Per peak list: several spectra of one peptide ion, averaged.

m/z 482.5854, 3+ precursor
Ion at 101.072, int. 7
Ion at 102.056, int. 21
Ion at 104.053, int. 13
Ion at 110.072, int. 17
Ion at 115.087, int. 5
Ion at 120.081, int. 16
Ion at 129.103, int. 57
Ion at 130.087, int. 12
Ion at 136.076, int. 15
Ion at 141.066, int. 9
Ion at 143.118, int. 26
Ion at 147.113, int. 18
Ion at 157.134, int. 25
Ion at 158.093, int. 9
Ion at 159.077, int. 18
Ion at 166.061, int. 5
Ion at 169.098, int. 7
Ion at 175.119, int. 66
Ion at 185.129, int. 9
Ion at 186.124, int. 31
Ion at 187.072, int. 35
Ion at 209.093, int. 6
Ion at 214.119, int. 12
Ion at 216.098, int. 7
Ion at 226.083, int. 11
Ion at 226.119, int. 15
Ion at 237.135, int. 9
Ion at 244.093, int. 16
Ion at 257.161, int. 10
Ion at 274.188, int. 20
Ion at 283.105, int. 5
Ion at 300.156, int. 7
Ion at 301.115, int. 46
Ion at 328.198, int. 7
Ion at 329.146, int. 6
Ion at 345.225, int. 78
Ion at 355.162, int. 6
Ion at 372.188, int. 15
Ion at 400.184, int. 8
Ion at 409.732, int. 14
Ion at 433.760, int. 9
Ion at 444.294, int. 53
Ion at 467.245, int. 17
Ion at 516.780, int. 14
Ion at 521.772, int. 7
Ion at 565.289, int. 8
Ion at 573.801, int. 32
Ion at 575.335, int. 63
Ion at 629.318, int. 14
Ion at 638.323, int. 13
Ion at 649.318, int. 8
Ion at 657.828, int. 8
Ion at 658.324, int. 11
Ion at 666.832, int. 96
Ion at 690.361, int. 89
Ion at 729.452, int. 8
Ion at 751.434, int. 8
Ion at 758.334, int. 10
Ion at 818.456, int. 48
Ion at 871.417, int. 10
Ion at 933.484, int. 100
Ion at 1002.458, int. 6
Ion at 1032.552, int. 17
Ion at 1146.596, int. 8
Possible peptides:
#1 LGENVDKDMVAVR (prob. 0.99)
Modified residues: none; Molecular formula: C60H104N18O21S; Explained intensity: 78%; Cleavages seen: 12 of 12
Marked peaks:
* 933.484 = y8
* 666.832 = y12++
* 690.361 = y6
* 345.225 = y3
* 175.119 = y1
* 575.335 = y5
* 444.294 = y4
* 818.456 = y7
* 301.115 = int GEN
* 187.072 = int GE
* 573.801 = y10++
* 186.124 = int NV-CO
* 143.118 = a2
* 102.056 = E immonium
* 274.188 = y2
* 159.077 = int GE-CO
* 1032.552 = y9
* 467.245 = y8++
* 244.093 = int EN
* 629.318 = y11-H2O++
* 516.780 = y9++
* 409.732 = y7++
* 638.323 = y11++
* 104.053 = M immonium
* 214.119 = int NV
* 658.324 = y12-NH3++
* 226.083 = int EN-H2O
* 257.161 = y2-NH3
* 871.417 = b8
* 158.093 = y1-NH3
* 657.828 = y12-H2O++
* 1146.596 = y10
* 400.184 = int GENV
* 565.289 = y10-NH3++
* 216.098 = int EN-CO
* 328.198 = y3-NH3
* 300.156 = b3
* 329.146 = int NVD
* 1002.458 = b9
* 283.105 = int GEN-H2O

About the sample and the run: Species: Escherichia coli. The data were collected using HCD fragmentation.